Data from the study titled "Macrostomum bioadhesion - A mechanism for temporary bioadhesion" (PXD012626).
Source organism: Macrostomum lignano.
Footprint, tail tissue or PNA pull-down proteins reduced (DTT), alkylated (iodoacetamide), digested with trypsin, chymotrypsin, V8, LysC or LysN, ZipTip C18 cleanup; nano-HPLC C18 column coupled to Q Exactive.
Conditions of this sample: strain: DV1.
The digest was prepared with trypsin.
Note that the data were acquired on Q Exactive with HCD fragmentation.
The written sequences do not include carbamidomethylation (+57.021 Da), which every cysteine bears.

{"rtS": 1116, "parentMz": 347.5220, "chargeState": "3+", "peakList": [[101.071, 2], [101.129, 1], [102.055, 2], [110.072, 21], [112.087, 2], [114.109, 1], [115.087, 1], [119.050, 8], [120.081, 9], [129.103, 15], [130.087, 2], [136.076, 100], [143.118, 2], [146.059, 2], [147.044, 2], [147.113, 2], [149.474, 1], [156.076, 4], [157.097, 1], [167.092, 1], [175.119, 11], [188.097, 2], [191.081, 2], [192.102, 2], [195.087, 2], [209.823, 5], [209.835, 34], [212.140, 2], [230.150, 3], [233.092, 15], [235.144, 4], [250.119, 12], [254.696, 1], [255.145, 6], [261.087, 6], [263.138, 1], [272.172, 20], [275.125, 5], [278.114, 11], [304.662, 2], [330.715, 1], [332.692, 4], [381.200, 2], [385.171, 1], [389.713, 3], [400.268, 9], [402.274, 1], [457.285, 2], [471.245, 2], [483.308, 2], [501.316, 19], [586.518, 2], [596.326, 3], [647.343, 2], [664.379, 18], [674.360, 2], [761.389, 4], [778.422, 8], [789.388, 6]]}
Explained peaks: 112.087 [imm(R-NH3)]; 136.076 [imm(Y)]; 175.119 [y1]; 212.140 [internal TK-H2O]; 230.150 [internal TK]; 235.144 [a2]; 250.119 [internal YN-CO]; 255.145 [y2-NH3]; 263.138 [b2]; 272.172 [y2]; 278.114 [internal YN]; 332.692 [y5 2+]; 381.200 [y6-NH3 2+]; 389.713 [y6 2+]; 400.268 [y3]; 471.245 [y7 2+]; 483.308 [y4-H2O]; 501.316 [y4]; 664.379 [y5]; 761.389 [y6-NH3]; 778.422 [y6]
Likeliest peptide: VYNYTKPR (99%)
PTMs: none | Theoretical neutral mass: 1039.5451 Da | Mass error: -0.9 ppm | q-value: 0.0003 | Precursor neutral mass: 1039.544 Da